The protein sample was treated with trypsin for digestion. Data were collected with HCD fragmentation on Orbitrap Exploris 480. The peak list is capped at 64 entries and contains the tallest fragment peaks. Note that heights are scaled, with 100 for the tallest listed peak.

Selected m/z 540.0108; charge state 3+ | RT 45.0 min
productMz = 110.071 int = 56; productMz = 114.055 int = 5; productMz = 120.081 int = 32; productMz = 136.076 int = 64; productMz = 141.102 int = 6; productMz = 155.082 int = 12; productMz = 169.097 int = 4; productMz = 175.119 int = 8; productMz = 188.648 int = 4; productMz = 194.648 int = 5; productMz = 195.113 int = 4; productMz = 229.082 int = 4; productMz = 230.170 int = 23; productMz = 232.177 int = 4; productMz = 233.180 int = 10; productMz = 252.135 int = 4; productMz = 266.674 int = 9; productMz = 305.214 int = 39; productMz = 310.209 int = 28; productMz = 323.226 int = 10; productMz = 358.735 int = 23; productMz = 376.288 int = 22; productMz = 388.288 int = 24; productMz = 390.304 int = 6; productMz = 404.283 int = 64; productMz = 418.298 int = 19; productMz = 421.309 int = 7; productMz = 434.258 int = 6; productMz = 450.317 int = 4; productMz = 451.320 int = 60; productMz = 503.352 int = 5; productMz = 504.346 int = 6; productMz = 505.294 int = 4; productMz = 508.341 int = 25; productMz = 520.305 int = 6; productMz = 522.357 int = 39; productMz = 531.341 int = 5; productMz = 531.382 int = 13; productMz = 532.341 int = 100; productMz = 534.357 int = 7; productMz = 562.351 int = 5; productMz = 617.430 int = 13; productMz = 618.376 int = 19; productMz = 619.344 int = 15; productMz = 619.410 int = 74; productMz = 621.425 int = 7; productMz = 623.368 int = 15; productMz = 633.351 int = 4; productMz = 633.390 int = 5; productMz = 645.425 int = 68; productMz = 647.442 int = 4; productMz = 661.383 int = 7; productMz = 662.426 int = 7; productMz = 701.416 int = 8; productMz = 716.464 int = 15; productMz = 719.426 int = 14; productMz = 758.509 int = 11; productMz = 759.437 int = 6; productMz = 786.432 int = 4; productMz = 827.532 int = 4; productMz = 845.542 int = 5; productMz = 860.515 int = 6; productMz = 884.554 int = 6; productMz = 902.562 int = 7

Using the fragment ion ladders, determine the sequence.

Precursor at m/z 540.0108 and 3+, hence neutral mass 1617.011 Da.

y series (read from the C-terminus; start 19.018, water plus a proton):
y1 451.320: +432.302 = K(+304.21)
y2 522.357: +71.037 = A
y3 619.410: +97.053 = P
y4 716.464: +97.054 = P
y6 860.515: +144.051 = a gap that may be G + S (this step gives no order)
Remaining mass between the last y ion and MH+: 757.50 = residues not identified by this step

b ladder, read from the N-terminal end, beginning with a proton (1.007):
b1 404.283: +403.276 = V with the terminal +304.21
b2 532.341: +128.058 = Q
b3 645.425: +113.084 = L/I
b4 758.509: +113.084 = L/I
b5 845.542: +87.033 = S
b6 902.562: +57.020 = G

The peptide (tmtpro)-VQLISGPPAK(tmtpro) is the match, with a theoretical mass of 1617.011 Da. The masses do not tell L from I, so that choice is not read from the ladders.

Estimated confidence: 0.99
Peak annotations:
- 451.320: y1
- 522.357: y2
- 619.410: y3
- 310.209: y3²⁺
- 716.464: y4
- 358.735: y4²⁺
- 860.515: y6
- 404.283: b1
- 532.341: b2
- 645.425: b3
- 758.509: b4
- 845.542: b5
- 902.562: b6
- 827.532: b5-H2O
- 884.554: b6-H2O
- 376.288: a1
- 504.346: a2
- 617.430: a3
- 141.102: int. PA-CO
- 155.082: int. GP
- 169.097: int. PA
- 195.113: int. PP
- 252.135: int. GPP
- 305.214: cleaved tag